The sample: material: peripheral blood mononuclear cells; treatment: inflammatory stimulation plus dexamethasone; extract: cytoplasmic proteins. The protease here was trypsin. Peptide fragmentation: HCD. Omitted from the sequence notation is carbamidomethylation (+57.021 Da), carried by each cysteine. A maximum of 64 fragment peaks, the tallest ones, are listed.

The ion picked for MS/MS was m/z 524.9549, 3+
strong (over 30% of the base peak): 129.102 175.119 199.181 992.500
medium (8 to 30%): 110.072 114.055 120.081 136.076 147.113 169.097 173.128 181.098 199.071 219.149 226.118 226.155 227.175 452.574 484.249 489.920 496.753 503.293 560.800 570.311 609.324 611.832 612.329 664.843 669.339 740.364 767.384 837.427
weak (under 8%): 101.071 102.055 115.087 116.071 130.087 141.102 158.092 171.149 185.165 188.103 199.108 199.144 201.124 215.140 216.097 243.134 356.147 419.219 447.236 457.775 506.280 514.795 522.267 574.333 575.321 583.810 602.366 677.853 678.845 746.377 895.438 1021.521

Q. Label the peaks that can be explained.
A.
mz,ion
175.119,y1 +R
767.384,y6
895.438,y7 +Q
992.500,y8 +P
496.753,y8++
560.800,y9++ +K
609.324,y10++ +P
227.175,b2 +LL
158.092,y1-NH3
664.843,y11-H2O++
199.181,a2
101.071,Q immonium
102.055,E immonium
136.076,Y immonium

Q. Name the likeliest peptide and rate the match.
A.
1) LLEPKPQGCYLVR: very strong

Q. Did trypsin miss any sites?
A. There are none.

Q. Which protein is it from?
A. SH2 domain-containing protein 2A (SH2D2A, Q9NP31), residues 108 to 120.

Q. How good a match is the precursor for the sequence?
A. That is an error of -4.1 ppm, since the calculated m/z is 524.9571.

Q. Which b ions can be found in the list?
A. b2.